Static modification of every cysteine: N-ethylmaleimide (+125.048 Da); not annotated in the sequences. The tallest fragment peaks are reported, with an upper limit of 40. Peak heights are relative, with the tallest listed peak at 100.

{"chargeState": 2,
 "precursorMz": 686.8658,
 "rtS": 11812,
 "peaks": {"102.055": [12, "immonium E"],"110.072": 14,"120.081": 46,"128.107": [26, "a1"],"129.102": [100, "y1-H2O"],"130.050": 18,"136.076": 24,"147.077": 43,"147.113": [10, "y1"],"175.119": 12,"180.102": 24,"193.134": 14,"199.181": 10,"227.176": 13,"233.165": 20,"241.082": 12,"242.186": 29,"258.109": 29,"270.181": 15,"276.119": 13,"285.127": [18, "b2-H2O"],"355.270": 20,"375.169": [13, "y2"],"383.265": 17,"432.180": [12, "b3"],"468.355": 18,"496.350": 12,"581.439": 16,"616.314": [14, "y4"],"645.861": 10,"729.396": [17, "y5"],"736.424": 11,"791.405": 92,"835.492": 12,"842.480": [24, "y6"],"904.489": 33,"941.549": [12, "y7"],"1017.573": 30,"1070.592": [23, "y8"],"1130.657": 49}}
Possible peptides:
1. [Acetyl]-LM[Oxidation]EVIILQCK (85%)
Elemental formula: C61H105N13O18S2
Precursor error: +2.1 ppm
Intensity explained: 30%
Bond coverage: 7 of 9
Species: Drosophila melanogaster
Order not fixed by the main ion series: L1-M2, L7-Q8

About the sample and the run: The analysed material came from Drosophila melanogaster. Sample conditions: strain: S2R+; material: cells; genotype: control knockdown (lacZ dsRNA). Cleavage enzyme: trypsin. The instrument in this experiment was Q Exactive Plus; ions were fragmented by HCD.